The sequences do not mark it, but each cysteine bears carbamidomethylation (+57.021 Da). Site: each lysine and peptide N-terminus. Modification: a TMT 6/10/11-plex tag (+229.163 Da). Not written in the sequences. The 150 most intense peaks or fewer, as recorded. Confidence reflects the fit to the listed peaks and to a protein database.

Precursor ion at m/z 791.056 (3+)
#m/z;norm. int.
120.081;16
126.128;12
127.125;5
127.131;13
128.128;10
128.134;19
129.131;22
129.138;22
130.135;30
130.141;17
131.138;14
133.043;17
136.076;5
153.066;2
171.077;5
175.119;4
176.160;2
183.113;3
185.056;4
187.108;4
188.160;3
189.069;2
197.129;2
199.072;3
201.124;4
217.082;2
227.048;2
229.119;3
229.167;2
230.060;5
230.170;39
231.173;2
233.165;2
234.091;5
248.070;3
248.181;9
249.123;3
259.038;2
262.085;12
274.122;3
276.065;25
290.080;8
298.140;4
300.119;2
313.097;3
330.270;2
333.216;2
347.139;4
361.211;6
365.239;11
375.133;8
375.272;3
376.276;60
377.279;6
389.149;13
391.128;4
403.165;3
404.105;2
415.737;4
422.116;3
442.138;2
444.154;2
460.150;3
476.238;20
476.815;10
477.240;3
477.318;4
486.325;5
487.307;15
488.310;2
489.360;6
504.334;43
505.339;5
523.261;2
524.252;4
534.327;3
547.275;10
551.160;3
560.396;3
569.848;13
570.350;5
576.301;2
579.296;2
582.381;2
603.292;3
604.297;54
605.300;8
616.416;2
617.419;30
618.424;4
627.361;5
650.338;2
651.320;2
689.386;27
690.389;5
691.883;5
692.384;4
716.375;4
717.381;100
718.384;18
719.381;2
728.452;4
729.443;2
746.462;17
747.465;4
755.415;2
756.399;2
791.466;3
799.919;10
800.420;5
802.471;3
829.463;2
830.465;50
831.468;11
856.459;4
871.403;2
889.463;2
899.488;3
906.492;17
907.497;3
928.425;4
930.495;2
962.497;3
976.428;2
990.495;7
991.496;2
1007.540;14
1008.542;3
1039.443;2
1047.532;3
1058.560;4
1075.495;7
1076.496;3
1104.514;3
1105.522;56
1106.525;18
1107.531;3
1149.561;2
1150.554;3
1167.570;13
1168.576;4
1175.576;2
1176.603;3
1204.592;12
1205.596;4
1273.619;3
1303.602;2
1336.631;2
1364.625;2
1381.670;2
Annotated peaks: 126.128 reporter ion, 127.125 reporter ion, 127.131 reporter ion, 128.128 reporter ion, 128.134 reporter ion, 129.131 reporter ion, 129.138 reporter ion, 130.135 reporter ion, 130.141 reporter ion, 131.138 reporter ion, 133.043 imm(C(cam)), 230.170 intact tag, 231.173 intact tag isotope, 234.091 internal-CT-CO, 248.070 internal-CD-CO, 262.085 internal-CT, 274.122 internal-IC, 276.065 internal-CD, 290.080 internal-CE, 333.216 a1, 361.211 b1, 375.133 internal-CDV, 376.276 y1, 377.279 y1 isotope, 389.149 internal-ICD, 391.128 internal-TCE, 403.165 internal-CEL, 404.105 internal-CTC-H2O, 422.116 internal-CTC, 476.238 b2, 477.240 b2 isotope, 486.325 y2-H2O, 487.307 y2-NH3, 488.310 y2-NH3 isotope, 504.334 y2, 505.339 y2 isotope, 547.275 b3, 551.160 internal-CTCE, 576.301 a4, 604.297 b4, 605.300 b4 isotope, 617.419 y3, 618.424 y3 isotope, 689.386 a5, 690.389 a5 isotope, 717.381 b5, 718.384 b5 isotope, 719.381 b5 2nd isotope, 728.452 y4-H2O, 746.462 y4, 747.465 y4 isotope, 802.471 a6, 830.465 b6, 831.468 b6 isotope, 889.463 y5-NH3, 906.492 y5, 907.497 y5 isotope, 962.497 a7, 990.495 b7, 991.496 b7 isotope, 1007.540 y6, 1008.542 y6 isotope, 1105.522 b8, 1106.525 b8 isotope, 1107.531 b8 2nd isotope, 1149.561 y7-H2O, 1150.554 y7-NH3, 1167.570 y7, 1168.576 y7 isotope, 1176.603 a9, 1204.592 b9, 1205.596 b9 isotope, 1336.631 a10, 1364.625 b10, 1381.670 y9
Peptide candidates:
#1 MDAGIICDVCTCELQK - 0.99
Mods: only the fixed ones | Theoretical neutral mass: 2370.1457 Da | Explained intensity: 78% | Backbone bonds with an ion: 15 of 15 | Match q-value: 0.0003 | Precursor neutral mass: 2370.146 Da | Order taken from the database: none

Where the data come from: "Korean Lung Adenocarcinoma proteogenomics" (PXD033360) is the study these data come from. Derived from Homo sapiens. The sample: material: lung tissue; clinical group: never-smoker lung adenocarcinoma without EGFR or ALK alteration; extract: tryptic peptides, high-pH reversed-phase fraction, global proteome; fraction: 11. The peptides result from digestion with trypsin. Recorded with HCD fragmentation (instrument: Q Exactive).